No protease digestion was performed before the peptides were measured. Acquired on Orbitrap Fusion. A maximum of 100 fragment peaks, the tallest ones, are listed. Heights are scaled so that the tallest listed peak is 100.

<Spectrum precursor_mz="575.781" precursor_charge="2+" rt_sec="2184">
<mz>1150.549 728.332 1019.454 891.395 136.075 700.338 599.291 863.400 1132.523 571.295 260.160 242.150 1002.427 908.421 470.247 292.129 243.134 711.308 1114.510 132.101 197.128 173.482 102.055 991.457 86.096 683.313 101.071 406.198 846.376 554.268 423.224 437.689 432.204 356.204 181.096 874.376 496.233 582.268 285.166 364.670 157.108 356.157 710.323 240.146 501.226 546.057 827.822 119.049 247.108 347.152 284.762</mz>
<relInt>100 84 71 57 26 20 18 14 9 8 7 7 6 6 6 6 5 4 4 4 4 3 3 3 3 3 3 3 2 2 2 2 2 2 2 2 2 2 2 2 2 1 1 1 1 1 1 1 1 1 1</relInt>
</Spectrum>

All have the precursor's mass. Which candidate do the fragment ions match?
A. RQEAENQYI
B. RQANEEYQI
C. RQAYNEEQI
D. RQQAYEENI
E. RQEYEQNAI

Final answer: B, RQANEEYQI. Compare the matched b and y ions: 6 for A, 11 for B, 6 for C, 3 for D and 3 for E.

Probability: 99%
Assignments: 86.096: L/I immonium; 101.071: Q immonium; 102.055: E immonium; 132.101: y_1; 136.075: Y immonium; 242.150: y_2-H2O; 243.134: y_2-NH3; 260.160: y_2; 285.166: b_2; 292.129: internal-YQ; 356.157: b_6-NH3²⁺; 356.204: b_3; 364.670: b_6²⁺; 406.198: y_3-NH3; 423.224: y_3; 437.689: b_7-NH3²⁺; 470.247: b_4; 501.226: b_8-H2O²⁺; 571.295: a_5; 582.268: b_5-NH3; 599.291: b_5; 700.338: a_6; 710.323: b_6-H2O; 711.308: b_6-NH3; 728.332: b_6; 863.400: a_7; 874.376: b_7-NH3; 891.395: b_7; 991.457: a_8; 1002.427: b_8-NH3; 1019.454: b_8; 1150.549: prec